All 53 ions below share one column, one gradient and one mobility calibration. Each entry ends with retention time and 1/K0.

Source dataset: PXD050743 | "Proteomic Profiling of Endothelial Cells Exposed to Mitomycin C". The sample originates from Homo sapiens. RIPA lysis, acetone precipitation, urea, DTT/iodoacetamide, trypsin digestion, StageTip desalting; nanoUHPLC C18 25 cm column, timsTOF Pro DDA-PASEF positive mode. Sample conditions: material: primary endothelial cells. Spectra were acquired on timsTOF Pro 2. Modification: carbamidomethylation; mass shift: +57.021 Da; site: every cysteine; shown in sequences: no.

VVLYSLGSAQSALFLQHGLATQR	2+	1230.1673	53.5	1.455
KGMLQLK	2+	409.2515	14.1	0.791
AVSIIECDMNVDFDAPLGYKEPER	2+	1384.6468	51.5	1.455
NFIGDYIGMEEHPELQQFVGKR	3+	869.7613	49.9	1.042
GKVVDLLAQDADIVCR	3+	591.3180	41.8	0.869
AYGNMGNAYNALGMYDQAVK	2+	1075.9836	42.8	1.227
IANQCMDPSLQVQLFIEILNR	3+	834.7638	63.1	1.053
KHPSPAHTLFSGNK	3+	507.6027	9.1	0.754
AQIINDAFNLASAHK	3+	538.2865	36.9	0.829
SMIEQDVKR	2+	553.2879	10.0	0.904
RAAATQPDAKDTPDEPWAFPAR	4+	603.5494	27.8	0.926
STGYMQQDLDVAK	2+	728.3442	22.2	1.029
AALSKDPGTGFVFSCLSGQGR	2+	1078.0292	40.7	1.215
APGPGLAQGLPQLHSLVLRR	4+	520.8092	44.2	0.806
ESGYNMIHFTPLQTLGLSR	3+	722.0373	54.9	0.909
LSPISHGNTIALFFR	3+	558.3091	50.2	0.822
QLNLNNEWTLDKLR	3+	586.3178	41.0	0.891
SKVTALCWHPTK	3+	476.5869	17.1	0.785
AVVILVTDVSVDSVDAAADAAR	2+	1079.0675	54.6	1.253
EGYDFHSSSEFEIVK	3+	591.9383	33.7	0.892
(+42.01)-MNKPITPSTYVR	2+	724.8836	27.6	1.043
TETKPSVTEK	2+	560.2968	6.3	0.896
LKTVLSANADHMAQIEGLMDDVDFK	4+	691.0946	53.6	0.978
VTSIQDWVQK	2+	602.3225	29.2	0.925
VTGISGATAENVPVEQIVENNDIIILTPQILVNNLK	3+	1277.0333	63.3	1.208
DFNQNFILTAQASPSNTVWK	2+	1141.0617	52.4	1.260
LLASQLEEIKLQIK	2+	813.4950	46.2	1.151
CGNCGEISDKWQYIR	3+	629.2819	25.9	0.905
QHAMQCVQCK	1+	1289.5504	6.6	1.547
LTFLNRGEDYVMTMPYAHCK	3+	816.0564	43.1	1.061
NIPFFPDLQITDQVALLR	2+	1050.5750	62.7	1.229
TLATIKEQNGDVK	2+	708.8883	11.1	1.034
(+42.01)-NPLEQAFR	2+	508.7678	14.7	0.869
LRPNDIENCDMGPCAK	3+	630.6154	18.1	0.820
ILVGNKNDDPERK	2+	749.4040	8.3	1.018
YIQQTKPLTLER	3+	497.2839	18.8	0.816
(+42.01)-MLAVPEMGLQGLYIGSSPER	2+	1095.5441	62.9	1.386
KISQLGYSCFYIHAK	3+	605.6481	29.3	0.914
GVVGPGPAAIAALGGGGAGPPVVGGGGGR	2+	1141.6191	49.5	1.293
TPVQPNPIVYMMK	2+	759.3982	46.7	1.031
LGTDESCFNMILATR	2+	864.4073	46.4	1.089
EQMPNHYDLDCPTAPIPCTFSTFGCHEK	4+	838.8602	43.3	1.066
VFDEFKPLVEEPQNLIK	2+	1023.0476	52.5	1.209
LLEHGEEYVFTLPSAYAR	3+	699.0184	47.1	1.028
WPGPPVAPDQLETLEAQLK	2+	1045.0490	57.3	1.242
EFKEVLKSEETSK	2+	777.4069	12.3	1.062
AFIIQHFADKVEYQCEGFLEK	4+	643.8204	47.2	0.943
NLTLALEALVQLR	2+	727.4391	62.0	1.086
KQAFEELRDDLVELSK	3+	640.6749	47.8	0.902
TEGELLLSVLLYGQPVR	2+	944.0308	62.3	1.261
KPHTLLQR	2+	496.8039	7.7	0.858
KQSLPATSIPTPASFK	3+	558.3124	33.3	0.773
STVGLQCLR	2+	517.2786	21.9	0.870